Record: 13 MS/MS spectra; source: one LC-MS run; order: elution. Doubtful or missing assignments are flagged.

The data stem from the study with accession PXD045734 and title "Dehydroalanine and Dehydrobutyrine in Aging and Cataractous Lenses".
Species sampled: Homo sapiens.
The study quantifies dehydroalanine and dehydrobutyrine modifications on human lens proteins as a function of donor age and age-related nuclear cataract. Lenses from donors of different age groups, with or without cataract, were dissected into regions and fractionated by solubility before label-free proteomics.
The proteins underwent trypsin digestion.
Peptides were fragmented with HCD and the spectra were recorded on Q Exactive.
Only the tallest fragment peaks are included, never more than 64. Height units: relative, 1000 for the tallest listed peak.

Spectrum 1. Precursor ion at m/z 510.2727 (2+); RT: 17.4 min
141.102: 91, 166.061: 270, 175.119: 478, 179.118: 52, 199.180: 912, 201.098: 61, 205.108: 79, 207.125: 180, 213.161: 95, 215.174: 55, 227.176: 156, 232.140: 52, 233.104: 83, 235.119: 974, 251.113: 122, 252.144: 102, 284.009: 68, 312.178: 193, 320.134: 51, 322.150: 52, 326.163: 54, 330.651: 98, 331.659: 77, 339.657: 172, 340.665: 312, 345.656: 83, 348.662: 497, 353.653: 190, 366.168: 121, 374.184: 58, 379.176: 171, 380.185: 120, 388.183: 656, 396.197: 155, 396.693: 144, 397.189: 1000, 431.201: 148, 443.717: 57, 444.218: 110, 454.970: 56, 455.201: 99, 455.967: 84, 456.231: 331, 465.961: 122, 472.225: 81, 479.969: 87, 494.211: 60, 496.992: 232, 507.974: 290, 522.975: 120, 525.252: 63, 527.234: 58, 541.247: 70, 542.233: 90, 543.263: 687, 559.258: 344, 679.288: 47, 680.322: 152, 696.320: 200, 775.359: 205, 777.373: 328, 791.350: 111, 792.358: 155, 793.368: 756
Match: LIPH(+15.99)SGSHR (0.30); alternatively LIP(+15.99)HSGSHR (0.30); alternatively LIPHSGSH(+15.99)R (0.10)
Ion assignments for the leading candidate:
  175.119 y1
  312.178 y2
  456.231 y4
  543.263 y5
  696.320 y6
  348.662 y6++
  793.368 y7
  397.189 y7++
  227.176 b2
  525.252 y5-H2O
  679.288 y6-NH3
  339.657 y6-H2O++
  775.359 y7-H2O
  388.183 y7-H2O++
  199.180 a2
  251.113 int PH(+15.99)

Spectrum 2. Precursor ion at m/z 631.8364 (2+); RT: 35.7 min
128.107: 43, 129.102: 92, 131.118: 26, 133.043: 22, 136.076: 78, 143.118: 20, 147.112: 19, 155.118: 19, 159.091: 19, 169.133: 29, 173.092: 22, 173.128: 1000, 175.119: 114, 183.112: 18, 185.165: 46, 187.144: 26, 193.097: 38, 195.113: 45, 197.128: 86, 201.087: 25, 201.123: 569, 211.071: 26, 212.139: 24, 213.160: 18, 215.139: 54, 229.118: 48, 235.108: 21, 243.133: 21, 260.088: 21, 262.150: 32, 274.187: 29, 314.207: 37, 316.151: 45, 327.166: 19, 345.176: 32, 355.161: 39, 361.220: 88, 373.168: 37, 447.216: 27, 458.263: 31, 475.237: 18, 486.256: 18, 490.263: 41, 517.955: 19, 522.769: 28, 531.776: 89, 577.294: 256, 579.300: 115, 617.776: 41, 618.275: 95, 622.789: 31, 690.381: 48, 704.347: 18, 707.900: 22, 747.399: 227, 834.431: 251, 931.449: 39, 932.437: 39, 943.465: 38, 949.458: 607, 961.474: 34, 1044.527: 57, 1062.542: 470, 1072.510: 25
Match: TVLDSGISEVRS (0.99)
Matched intensity: 74%
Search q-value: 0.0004
Protein match: Alpha-crystallin A chain (CRYAA, P02489)
Protein positions: 55-66
Order not shown by the fragments: T1-V2, R11-S12
Ion assignments:
  262.150 y2
  361.220 y3
  490.263 y4
  577.294 y5
  690.381 y6
  747.399 y7
  834.431 y8
  949.458 y9
  475.237 y9++
  1062.542 y10
  531.776 y10++
  201.123 b2
  314.207 b3
  931.449 y9-H2O
  932.437 y9-NH3
  1044.527 y10-H2O
  522.769 y10-H2O++
  183.112 b2-H2O
  173.128 a2
  185.165 int VL-CO
  213.160 int VL
  229.118 int LD
  260.088 int DSG
  316.151 int LDS
  345.176 int SGIS
  373.168 int LDSG

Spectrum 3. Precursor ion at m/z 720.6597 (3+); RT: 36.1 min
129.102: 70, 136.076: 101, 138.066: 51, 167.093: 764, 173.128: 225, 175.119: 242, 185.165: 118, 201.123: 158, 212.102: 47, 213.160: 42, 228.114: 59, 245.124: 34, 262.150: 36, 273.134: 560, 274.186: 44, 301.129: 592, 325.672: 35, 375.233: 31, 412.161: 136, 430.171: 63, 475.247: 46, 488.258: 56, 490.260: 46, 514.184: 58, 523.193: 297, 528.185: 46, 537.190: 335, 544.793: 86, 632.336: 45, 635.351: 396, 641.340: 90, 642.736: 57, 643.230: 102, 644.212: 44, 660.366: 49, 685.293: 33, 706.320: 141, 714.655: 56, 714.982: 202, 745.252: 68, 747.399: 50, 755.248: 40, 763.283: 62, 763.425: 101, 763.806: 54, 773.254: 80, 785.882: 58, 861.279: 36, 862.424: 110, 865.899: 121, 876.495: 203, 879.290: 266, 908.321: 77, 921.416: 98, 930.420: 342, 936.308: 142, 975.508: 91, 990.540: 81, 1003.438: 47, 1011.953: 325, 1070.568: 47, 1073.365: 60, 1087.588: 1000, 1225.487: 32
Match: HYEC(+57.02)SSDH(+57.02)PNLQPYLSR (0.90)
Matched intensity: 67%
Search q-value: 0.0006
Protein match: Gamma-crystallin D (CRYGD, P07320)
Protein positions: 16-32
Order not shown by the fragments: S5-D7, L11-Q12, P13-Y14
Ion assignments:
  175.119 y1
  262.150 y2
  375.233 y3
  635.351 y5
  876.495 y7
  990.540 y8
  1087.588 y9
  641.340 y10++
  785.882 y13++
  865.899 y14++
  930.420 y15++
  1011.953 y16++
  301.129 b2
  430.171 b3
  879.290 b7
  1073.365 b8
  537.190 b8++
  642.736 b10++
  245.124 y2-NH3
  1070.568 y9-NH3
  632.336 y10-H2O++
  921.416 y15-H2O++
  1003.438 y16-NH3++
  412.161 b3-H2O
  861.279 b7-H2O
  528.185 b8-H2O++
  273.134 a2
  714.655 precursor-H2O+++
  714.982 precursor-NH3+++
  173.128 int LS-CO
  201.123 int LS
  212.102 int PN
  136.076 Y immonium

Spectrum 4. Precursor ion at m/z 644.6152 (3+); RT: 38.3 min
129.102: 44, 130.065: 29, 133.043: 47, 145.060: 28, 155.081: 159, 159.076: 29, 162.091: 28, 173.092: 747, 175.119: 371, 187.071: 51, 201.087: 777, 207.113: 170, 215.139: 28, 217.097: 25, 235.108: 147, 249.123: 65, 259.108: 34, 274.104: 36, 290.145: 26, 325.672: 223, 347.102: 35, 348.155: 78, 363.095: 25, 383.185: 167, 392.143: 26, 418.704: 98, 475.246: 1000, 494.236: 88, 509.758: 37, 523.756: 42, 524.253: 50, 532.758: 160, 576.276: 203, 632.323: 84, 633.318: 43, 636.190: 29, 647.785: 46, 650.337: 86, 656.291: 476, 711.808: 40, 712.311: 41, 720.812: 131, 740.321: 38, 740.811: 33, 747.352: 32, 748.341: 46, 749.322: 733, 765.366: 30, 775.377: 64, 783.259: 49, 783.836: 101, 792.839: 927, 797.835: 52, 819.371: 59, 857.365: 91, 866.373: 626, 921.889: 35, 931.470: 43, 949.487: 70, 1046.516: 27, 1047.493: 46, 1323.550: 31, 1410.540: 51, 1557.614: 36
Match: AEFSGEC(+57.02)SN(+0.98)LADRGFDR (0.99)
Matched intensity: 90%
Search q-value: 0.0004
Protein match: Beta-crystallin B1 (CRYBB1, P53674)
Protein positions: 74-90
Order not shown by the fragments: A1-E2, G14-F15
Ion assignments:
  175.119 y1
  290.145 y2
  494.236 y4
  650.337 y5
  325.672 y5++
  765.366 y6
  383.185 y6++
  418.704 y7++
  949.487 y8
  475.246 y8++
  532.758 y9++
  576.276 y10++
  656.291 y11++
  720.812 y12++
  749.322 y13++
  792.839 y14++
  866.373 y15++
  201.087 b2
  348.155 b3
  632.323 y5-H2O
  747.352 y6-H2O
  748.341 y6-NH3
  819.371 y7-NH3
  931.470 y8-H2O
  1047.493 y9-NH3
  523.756 y9-H2O++
  711.808 y12-H2O++
  740.321 y13-H2O++
  740.811 y13-NH3++
  783.836 y14-H2O++
  857.365 y15-H2O++
  921.889 y16-H2O++
  173.092 a2
  145.060 int SG
  159.076 int GE-CO
  187.071 int GE
  207.113 int FS-CO
  217.097 int FS-H2O
  235.108 int FS
  274.104 int SGE
  347.102 int GEC(+57.02)
  363.095 int C(+57.02)SN(+0.98)
  133.043 C(cam) immonium
  524.253 y9-H2O++ isotope
  712.311 y12-H2O++ isotope

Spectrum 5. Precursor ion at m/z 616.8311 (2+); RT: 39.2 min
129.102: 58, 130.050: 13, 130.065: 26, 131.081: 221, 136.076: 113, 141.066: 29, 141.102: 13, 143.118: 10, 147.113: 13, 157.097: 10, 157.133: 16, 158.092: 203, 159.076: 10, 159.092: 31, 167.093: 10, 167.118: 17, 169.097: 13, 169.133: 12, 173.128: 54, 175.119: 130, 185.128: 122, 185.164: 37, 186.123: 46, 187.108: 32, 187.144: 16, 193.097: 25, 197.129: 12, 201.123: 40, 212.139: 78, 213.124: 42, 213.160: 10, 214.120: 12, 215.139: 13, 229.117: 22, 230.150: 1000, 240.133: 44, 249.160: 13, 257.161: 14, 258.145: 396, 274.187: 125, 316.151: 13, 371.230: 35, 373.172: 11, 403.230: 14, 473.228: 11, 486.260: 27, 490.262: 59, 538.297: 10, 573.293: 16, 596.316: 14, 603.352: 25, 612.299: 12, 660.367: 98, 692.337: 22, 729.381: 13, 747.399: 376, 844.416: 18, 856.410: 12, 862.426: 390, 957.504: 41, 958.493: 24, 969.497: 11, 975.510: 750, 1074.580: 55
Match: (+57.02)-TVLDSGISEVR (0.85)
Matched intensity: 82%
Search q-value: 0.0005
Protein match: Alpha-crystallin A chain (CRYAA, P02489)
Protein positions: 55-65
Order not shown by the fragments: G6-I7
Ion assignments:
  175.119 y1
  274.187 y2
  403.230 y3
  490.262 y4
  660.367 y6
  747.399 y7
  862.426 y8
  975.510 y9
  1074.580 y10
  159.076 b1
  258.145 b2
  371.230 b3
  486.260 b4
  573.293 b5
  158.092 y1-NH3
  257.161 y2-NH3
  844.416 y8-H2O
  957.504 y9-H2O
  240.133 b2-H2O
  612.299 b6-H2O
  131.081 a1
  230.150 a2
  173.128 int IS-CO
  185.164 int VL-CO
  201.123 int IS
  213.160 int VL
  229.117 int LD
  316.151 int LDS
  373.172 int LDSG

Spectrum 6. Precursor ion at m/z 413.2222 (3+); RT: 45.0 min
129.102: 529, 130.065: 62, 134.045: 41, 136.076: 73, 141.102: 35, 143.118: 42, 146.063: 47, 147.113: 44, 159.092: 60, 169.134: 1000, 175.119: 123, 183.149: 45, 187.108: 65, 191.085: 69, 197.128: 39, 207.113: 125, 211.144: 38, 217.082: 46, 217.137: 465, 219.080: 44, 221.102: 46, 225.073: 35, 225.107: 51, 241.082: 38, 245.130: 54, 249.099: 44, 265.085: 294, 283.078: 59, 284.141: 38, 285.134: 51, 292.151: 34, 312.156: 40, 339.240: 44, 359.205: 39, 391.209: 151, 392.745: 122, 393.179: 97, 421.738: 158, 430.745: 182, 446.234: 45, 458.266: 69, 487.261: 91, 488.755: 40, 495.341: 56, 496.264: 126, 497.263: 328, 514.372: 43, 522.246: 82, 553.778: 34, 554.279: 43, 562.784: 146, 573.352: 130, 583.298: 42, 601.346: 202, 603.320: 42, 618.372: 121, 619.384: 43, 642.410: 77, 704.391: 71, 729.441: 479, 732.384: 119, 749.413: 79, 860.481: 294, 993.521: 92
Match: LMSFRPIKMD (0.99)
Matched intensity: 29%
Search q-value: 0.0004
Protein match: Beta-crystallin B1 (CRYBB1, P53674)
Protein positions: 136-145
Order not shown by the fragments: S3-R5
Ion assignments:
  134.045 y1
  265.085 y2
  393.179 y3
  603.320 y5
  993.521 y8
  497.263 y8++
  562.784 y9++
  245.130 b2
  732.384 b6
  488.755 y8-NH3++
  553.778 y9-H2O++
  217.137 a2
  704.391 a6
  339.240 int PIK
  391.209 int SFR
  495.341 int RPIK
  522.246 int MSFR
  554.279 y9-H2O++ isotope

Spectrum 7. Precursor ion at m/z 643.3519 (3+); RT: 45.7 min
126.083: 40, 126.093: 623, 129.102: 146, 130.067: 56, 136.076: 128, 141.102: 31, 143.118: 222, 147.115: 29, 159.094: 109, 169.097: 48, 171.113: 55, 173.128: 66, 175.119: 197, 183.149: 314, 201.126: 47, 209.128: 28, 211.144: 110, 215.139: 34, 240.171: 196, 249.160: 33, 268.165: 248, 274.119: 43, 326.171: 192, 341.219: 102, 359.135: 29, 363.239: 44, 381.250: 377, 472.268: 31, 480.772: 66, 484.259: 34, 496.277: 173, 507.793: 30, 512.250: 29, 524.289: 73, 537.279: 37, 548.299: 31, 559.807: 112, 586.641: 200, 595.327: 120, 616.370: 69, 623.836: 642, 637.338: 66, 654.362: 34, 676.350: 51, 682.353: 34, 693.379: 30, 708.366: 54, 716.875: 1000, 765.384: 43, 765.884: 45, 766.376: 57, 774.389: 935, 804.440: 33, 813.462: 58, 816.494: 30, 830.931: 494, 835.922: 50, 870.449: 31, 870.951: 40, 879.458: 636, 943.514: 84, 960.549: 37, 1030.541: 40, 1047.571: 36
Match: K(+42.01)PIDWGAASPAVQSFRR (0.80); alternatively (+42.01)-KPIDWGAASPAVQSFRR (0.10)
Protein match: Gamma-crystallin S (CRYGS, P22914)
Protein positions: 159-175
Ion assignments for the leading candidate:
  175.119 y1
  693.379 y5
  480.772 y8++
  1047.571 y9
  524.289 y9++
  559.807 y10++
  595.327 y11++
  623.836 y12++
  716.875 y13++
  774.389 y14++
  830.931 y15++
  879.458 y16++
  586.641 y16+++
  268.165 b2
  381.250 b3
  496.277 b4
  682.353 b5
  548.299 y4-NH3
  676.350 y5-NH3
  943.514 y8-NH3
  1030.541 y9-NH3
  708.366 y13-NH3++
  765.384 y14-H2O++
  870.449 y16-H2O++
  870.951 y16-NH3++
  363.239 b3-H2O
  143.118 a1
  240.171 a2
  654.362 a5
  637.338 precursor-H2O+++
  141.102 int PA-CO
  169.097 int PA
  171.113 int AV
  183.149 int PI-CO
  211.144 int PI
  326.171 int PID
  359.135 int DWG
  512.250 int PIDW
  159.094 W immonium
  765.884 y14-H2O++ isotope

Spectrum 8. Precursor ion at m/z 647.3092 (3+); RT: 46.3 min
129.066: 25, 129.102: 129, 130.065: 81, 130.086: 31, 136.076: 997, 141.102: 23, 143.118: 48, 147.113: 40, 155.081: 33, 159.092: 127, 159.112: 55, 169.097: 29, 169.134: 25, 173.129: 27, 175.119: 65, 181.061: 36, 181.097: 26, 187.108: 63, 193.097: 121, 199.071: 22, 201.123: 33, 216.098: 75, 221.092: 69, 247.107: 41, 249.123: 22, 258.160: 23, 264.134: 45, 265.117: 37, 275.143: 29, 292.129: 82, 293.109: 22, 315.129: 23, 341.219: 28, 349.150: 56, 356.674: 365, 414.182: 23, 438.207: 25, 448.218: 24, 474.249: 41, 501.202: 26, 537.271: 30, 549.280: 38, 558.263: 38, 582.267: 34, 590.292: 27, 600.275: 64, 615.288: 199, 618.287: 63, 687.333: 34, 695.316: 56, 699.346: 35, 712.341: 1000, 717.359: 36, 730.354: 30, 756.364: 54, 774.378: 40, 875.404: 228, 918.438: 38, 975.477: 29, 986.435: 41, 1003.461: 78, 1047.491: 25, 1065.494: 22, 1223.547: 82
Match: VSSGTWVGYQYPGYRGY (0.99)
Matched intensity: 76%
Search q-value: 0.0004
Protein match: Beta-crystallin B1 (CRYBB1, P53674)
Protein positions: 188-204
Order not shown by the fragments: V1-S2, S3-W6, Y14-Y17
Ion assignments:
  558.263 y4
  615.288 y5
  712.341 y6
  356.674 y6++
  875.404 y7
  438.207 y7++
  1003.461 y8
  1223.547 y10
  187.108 b2
  618.287 b6
  717.359 b7
  774.378 b8
  1065.494 b10
  221.092 y2-H2O
  695.316 y6-NH3
  986.435 y8-NH3
  169.097 b2-H2O
  600.275 b6-H2O
  699.346 b7-H2O
  756.364 b8-H2O
  1047.491 b10-H2O
  159.112 a2
  590.292 a6
  155.081 int PG
  264.134 int YQ-CO
  292.129 int YQ
  349.150 int GYQ
  448.218 int VGYQ
  474.249 int PGYR
  136.076 Y immonium
  159.092 W immonium

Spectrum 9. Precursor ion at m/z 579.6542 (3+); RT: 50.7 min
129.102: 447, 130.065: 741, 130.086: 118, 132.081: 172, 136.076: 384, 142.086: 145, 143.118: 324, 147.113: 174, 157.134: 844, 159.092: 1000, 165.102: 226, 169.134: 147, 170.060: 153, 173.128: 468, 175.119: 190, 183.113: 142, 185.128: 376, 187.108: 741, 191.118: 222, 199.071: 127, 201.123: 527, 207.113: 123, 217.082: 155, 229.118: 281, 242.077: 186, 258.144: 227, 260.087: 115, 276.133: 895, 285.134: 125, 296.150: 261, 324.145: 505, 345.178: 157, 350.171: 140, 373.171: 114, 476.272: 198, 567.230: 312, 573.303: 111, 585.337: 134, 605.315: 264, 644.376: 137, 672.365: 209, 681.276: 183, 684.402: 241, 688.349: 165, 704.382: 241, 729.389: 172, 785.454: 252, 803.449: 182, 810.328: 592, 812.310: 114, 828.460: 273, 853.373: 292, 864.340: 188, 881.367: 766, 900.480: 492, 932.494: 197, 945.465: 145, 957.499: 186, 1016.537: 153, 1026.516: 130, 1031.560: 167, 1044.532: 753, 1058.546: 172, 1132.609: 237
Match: ALAYK(+58.01)TVEVVESIEK (0.70)
Ion assignments:
  147.113 y1
  476.272 y4
  605.315 y5
  704.382 y6
  803.449 y7
  932.494 y8
  1031.560 y9
  185.128 b2
  129.102 y1-H2O
  130.086 y1-NH3
  258.144 y2-H2O
  345.178 b6-NH3++
  1016.537 b9-NH3
  157.134 a2
  136.076 Y immonium

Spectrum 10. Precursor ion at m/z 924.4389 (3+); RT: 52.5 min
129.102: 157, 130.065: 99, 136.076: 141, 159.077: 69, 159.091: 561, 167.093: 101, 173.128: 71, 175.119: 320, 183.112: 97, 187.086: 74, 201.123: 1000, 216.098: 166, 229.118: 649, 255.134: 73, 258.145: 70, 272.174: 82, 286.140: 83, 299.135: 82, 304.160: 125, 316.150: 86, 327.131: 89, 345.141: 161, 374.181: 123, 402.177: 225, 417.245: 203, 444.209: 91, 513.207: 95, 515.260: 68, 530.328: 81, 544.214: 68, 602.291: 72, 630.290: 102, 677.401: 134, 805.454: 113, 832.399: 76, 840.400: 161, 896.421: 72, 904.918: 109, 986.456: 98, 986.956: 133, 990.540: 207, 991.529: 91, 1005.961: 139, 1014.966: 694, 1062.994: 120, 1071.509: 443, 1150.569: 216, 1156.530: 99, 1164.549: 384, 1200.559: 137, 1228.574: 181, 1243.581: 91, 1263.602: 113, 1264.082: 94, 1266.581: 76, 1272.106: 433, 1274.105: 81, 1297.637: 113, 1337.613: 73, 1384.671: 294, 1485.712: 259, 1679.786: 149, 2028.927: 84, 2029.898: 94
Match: VESGAWIGYEH(+57.02)TSFC(+57.02)GQQFILER (0.75)
Ion assignments:
  175.119 y1
  304.160 y2
  417.245 y3
  530.328 y4
  677.401 y5
  805.454 y6
  990.540 y8
  1150.569 y9
  1297.637 y10
  1384.671 y11
  1485.712 y12
  1679.786 y13
  840.400 y13++
  904.918 y14++
  986.456 y15++
  2028.927 y16
  1014.966 y16++
  1071.509 y17++
  1164.549 y18++
  1228.574 y20++
  1272.106 y21++
  229.118 b2
  316.150 b3
  444.209 b5
  630.290 b6
  896.421 y14-NH3++
  1005.961 y16-H2O++
  1062.994 y17-NH3++
  201.123 a2
  602.291 a6
  216.098 int SGA
  345.141 int ESGA
  402.177 int SGAW
  544.214 int GYEH(+57.02)
  136.076 Y immonium
  159.091 W immonium
  986.956 y15++ isotope

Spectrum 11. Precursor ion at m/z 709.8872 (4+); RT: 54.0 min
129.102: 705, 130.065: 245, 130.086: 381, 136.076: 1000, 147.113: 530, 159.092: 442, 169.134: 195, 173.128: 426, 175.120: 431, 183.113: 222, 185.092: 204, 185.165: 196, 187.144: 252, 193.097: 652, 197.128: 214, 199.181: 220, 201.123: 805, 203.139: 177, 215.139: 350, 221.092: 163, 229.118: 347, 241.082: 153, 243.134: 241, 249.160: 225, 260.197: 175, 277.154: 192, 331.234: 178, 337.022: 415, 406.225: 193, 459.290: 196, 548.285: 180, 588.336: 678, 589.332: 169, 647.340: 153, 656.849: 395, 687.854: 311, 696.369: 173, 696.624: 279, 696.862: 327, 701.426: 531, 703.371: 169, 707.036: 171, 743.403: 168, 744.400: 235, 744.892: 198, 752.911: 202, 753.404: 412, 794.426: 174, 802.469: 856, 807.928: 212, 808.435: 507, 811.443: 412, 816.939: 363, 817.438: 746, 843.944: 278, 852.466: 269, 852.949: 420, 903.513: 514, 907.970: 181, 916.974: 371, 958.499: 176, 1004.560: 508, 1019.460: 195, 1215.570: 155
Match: EVLSHLQAQ(+0.98)RVELQ(+0.98)AQTTTLEQAIK (0.15); alternatively EVLSHLQAQ(+0.98)RVELQAQTTTLEQAIK as its M+1 isotope (0.15); alternatively EVLSHLQ(+0.98)AQRVELQ(+0.98)AQTTTLEQAIK (0.15); alternatively EVLSHLQ(+0.98)AQRVELQAQTTTLEQAIK as its M+1 isotope (0.15)
Ion assignments for the leading candidate:
  147.113 y1
  260.197 y2
  331.234 y3
  459.290 y4
  588.336 y5
  701.426 y6
  802.469 y7
  903.513 y8
  1004.560 y9
  229.118 b2
  696.369 b12++
  752.911 b13++
  817.438 b14++
  852.949 b15++
  916.974 b16++
  129.102 y1-H2O
  130.086 y1-NH3
  548.285 b5-H2O
  687.854 b12-NH3++
  744.400 b13-NH3++
  808.435 b14-H2O++
  843.944 b15-H2O++
  907.970 b16-H2O++
  958.499 b17-H2O++
  201.123 a2
  187.144 int TL-CO
  197.128 int TL-H2O
  215.139 int TL
  243.134 int EL

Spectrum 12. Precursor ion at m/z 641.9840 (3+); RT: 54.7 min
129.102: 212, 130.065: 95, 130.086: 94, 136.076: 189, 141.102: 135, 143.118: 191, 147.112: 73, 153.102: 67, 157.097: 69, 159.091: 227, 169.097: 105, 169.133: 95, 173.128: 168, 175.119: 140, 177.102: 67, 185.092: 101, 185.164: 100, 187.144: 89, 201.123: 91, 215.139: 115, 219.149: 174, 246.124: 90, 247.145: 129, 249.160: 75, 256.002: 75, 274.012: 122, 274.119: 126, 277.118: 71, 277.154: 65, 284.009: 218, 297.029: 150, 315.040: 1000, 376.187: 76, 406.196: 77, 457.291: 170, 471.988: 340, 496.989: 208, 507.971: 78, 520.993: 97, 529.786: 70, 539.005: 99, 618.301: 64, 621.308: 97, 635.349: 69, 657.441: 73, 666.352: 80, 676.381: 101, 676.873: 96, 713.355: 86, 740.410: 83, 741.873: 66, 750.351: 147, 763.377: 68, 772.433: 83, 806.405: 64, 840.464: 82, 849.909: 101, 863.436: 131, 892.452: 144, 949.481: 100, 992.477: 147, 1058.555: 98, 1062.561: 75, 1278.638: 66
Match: unidentified

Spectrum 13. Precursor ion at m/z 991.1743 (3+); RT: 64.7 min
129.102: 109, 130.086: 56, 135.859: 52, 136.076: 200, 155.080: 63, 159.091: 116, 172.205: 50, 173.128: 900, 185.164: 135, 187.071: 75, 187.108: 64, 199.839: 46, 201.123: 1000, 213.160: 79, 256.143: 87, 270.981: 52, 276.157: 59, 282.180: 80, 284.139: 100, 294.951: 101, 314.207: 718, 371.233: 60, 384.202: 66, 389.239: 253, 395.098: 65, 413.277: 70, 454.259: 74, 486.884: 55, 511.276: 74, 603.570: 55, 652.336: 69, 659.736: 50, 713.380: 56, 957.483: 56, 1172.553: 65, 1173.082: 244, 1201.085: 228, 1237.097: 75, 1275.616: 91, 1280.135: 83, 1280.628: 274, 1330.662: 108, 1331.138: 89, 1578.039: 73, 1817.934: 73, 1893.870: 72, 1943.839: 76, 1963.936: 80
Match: SIIVSAGPWVAFEQSNFRGEM(+15.99)FILEK (0.25); alternatively SIIVSAGPW(+15.99)VAFEQSNFRGEMFILEK (0.05); alternatively SIIVSAGP(+15.99)WVAFEQSNFRGEMFILEK (0.05)
Ion assignments for the leading candidate:
  276.157 y2
  389.239 y3
  1172.553 y19++
  1201.085 y20++
  1280.135 y22++
  201.123 b2
  314.207 b3
  413.277 b4
  129.102 y1-H2O
  130.086 y1-NH3
  371.233 y3-H2O
  173.128 a2
  155.080 int GP
  185.164 int IV-CO
  187.071 int GE
  187.108 int VS
  213.160 int IV
  256.143 int PW-CO
  284.139 int PW
  159.091 W immonium